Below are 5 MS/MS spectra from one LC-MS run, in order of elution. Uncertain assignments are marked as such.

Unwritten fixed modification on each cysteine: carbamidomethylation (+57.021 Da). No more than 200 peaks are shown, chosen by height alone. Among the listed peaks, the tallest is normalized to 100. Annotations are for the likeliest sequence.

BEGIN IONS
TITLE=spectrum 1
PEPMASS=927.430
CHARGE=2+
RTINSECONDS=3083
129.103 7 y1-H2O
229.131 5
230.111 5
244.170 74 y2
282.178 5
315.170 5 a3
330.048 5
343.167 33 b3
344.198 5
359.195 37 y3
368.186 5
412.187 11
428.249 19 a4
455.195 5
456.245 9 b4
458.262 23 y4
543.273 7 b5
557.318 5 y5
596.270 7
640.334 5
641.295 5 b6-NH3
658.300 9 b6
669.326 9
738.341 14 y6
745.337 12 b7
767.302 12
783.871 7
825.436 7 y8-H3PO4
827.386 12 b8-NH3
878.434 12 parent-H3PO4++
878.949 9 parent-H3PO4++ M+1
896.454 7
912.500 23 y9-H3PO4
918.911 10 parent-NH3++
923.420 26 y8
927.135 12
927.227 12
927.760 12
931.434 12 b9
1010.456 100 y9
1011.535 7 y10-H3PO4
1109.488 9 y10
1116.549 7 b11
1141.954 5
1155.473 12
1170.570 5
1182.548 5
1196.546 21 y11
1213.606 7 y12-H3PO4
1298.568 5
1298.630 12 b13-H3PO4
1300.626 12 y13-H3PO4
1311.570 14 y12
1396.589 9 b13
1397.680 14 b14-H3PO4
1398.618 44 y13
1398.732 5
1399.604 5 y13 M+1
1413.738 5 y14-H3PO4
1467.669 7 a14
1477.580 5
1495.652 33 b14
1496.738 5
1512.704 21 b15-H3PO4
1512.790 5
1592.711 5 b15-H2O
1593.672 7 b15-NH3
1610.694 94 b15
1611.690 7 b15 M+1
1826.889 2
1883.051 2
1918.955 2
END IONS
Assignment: LDNLSDSVSGQT(+79.97)VVDPK (99%)

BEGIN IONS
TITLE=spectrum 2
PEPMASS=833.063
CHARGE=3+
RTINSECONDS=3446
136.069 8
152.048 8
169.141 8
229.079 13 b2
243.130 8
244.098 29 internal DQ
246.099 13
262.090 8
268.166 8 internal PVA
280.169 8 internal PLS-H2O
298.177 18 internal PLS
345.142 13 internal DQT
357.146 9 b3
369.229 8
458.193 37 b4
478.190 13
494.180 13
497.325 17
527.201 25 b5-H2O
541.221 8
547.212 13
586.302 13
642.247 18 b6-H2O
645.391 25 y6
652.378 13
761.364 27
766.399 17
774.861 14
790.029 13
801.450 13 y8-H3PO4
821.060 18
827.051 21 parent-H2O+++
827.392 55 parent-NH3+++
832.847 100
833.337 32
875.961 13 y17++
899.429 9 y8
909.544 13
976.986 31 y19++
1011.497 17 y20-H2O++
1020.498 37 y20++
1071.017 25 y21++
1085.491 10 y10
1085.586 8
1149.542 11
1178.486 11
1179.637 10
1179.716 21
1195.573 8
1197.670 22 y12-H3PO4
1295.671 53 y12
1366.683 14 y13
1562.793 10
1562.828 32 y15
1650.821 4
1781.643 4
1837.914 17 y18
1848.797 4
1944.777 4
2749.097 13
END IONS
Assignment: (+42.01)-ADQTSDSTSPVAPLSVSS(+79.97)PTATKK (75%); alternatively (+42.01)-ADQTSDSTSPVAPLSVS(+79.97)SPTATKK (25%)

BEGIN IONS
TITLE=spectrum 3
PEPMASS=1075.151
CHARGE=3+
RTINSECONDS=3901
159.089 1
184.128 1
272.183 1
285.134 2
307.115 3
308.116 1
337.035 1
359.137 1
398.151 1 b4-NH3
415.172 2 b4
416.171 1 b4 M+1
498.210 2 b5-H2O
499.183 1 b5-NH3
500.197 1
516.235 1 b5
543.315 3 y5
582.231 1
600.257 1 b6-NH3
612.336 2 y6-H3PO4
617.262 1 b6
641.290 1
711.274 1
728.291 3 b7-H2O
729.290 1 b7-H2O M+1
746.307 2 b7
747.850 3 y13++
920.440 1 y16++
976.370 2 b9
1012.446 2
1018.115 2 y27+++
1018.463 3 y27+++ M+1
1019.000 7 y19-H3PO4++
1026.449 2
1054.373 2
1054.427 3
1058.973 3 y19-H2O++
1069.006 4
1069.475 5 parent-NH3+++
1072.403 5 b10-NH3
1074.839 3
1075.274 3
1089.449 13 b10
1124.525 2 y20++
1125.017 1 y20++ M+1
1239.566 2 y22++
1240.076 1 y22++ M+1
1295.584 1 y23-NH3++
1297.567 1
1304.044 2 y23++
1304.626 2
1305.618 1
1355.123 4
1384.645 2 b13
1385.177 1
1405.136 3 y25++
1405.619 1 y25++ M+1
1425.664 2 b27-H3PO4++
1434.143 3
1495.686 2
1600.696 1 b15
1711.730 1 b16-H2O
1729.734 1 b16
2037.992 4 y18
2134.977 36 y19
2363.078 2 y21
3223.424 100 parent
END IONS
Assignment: GNWGTTEDDIPPTSEEPTTEVEKS(+79.97)PVAEK (85%)

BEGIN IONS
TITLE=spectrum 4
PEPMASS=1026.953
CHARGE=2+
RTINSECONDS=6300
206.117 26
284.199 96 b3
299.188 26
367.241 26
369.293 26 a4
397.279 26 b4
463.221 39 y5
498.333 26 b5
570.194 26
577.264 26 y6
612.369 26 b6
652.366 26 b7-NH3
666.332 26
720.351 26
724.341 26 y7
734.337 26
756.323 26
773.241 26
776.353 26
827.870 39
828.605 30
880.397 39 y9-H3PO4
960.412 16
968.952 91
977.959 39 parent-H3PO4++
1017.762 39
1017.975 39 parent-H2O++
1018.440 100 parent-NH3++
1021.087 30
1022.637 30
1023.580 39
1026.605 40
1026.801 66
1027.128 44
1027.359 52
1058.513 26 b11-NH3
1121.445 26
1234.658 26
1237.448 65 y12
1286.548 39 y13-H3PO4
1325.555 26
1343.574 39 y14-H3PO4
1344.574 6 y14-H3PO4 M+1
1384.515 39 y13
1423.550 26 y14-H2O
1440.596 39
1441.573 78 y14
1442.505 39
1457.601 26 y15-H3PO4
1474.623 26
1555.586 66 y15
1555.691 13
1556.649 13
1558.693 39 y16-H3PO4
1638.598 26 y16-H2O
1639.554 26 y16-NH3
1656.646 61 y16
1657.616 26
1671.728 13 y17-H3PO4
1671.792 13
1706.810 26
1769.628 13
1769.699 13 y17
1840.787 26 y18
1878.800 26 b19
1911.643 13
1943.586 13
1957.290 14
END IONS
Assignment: VLALTNGFGDSSS(+79.97)FNGSSGR (55%); alternatively VLALTNGFGDSS(+79.97)SFNGSSGR (30%); alternatively VLALTNGFGDS(+79.97)SSFNGSSGR (10%)

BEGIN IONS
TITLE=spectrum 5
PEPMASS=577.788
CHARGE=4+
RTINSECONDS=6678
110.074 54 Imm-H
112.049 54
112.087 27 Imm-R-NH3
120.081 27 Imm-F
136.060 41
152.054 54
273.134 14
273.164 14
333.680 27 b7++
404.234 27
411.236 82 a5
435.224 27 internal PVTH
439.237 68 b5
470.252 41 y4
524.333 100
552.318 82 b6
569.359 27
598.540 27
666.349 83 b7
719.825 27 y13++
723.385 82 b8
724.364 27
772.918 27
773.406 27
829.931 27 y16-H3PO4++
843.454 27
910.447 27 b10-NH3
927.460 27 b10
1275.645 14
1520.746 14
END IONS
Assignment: RPAGGLNGFGSHRPAS(+79.97)PVTHGR (85%); alternatively RPAGGLNGFGS(+79.97)HRPASPVTHGR (5%)

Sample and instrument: Species of origin: Arabidopsis thaliana. Phosphopeptide-enriched protein digests from Arabidopsis plants analysed by LC-MS/MS on a TripleTOF 5600. The protease used was trypsin. Spectra from TripleTOF 5600.